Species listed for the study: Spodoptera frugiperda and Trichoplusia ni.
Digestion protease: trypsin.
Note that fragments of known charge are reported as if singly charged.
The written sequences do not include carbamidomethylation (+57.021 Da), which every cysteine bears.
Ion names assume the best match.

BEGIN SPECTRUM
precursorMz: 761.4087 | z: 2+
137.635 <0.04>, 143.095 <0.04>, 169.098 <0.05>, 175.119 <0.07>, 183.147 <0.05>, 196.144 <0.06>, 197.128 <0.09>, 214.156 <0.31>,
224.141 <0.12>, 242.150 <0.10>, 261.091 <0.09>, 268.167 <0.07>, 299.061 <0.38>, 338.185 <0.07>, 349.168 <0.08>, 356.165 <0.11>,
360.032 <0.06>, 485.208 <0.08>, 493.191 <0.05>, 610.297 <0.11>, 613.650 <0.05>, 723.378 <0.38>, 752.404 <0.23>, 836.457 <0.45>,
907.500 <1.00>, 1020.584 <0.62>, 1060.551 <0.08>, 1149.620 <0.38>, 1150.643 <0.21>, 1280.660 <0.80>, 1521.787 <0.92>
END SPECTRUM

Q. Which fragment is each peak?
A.
y1 175.119
y2 338.185
y5 610.297
y6 723.378
y7 836.457
y8 907.500
y9 1020.584
y10 1149.620
y11 1280.660
b2 242.150
b2-H2O 224.141
b3-NH3 356.165
b4-NH3 485.208
a2 214.156
precursor-H2O++ 752.404
ME internal 261.091

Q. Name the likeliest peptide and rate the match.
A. QLMELAIINGTYR
P(correct): 99%

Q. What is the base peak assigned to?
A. m/z 907.500 represents y8, namely the last 8 residues (AIINGTYR), charge 1+.

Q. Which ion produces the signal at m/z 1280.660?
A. It is y11 at m/z 1280.660: the last 11 residues (MELAIINGTYR), charge 1+.